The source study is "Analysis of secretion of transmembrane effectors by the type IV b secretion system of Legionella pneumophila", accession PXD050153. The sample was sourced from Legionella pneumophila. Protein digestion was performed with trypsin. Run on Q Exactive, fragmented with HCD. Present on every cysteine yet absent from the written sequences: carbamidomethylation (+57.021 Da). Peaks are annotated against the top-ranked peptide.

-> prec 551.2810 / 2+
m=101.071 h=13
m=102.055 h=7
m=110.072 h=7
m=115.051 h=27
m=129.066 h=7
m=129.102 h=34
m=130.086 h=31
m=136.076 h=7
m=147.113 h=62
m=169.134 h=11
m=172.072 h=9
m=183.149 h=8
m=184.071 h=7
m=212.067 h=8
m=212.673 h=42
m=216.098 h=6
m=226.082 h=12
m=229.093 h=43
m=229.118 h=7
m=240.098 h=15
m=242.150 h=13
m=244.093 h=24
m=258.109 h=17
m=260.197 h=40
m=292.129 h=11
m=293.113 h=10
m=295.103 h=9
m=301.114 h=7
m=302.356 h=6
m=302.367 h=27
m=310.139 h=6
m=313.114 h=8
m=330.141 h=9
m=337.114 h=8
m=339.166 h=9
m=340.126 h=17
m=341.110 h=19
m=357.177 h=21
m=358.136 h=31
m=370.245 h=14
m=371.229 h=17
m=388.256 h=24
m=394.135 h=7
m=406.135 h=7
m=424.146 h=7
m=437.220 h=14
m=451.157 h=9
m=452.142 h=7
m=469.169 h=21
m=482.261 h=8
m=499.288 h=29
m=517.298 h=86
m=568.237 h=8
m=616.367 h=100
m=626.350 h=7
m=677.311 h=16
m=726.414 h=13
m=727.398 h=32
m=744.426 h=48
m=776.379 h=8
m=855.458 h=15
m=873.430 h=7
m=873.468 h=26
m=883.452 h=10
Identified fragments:
y1 +K 147.113
y2 +L 260.197
y3 +Q 388.256
y4 +E 517.298
y5 +V 616.367
y6 +Q 744.426
y7 +E 873.468
b2 +GG 115.051
b3 +N 229.093
b4 +E 358.136
y1-H2O 129.102
y1-NH3 130.086
y3-H2O 370.245
y3-NH3 371.229
y4-H2O 499.288
y6-H2O 726.414
y6-NH3 727.398
y7-H2O 855.458
b3-NH3 212.067
b4-H2O 340.126
b4-NH3 341.110
b5-NH3 469.169
b6-NH3 568.237
a4 330.141
internal GN 172.072
internal NE-CO 216.098
internal NE-H2O 226.082
internal VE 229.118
internal EQ-H2O 240.098
internal QL 242.150
internal NE 244.093
internal EQ 258.109
internal GNE 301.114
internal EQV-H2O 339.166
internal EQV 357.177
immonium Q 101.071
immonium E 102.055
Proposed peptide: GGNEQVEQLK
Posterior probability: 0.99
Calculated mass: 1100.5462 Da; Mass error: +1.1 ppm; Bond coverage: 8 of 9; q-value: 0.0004; Observed mass: 1100.547 Da; Order taken from the database: none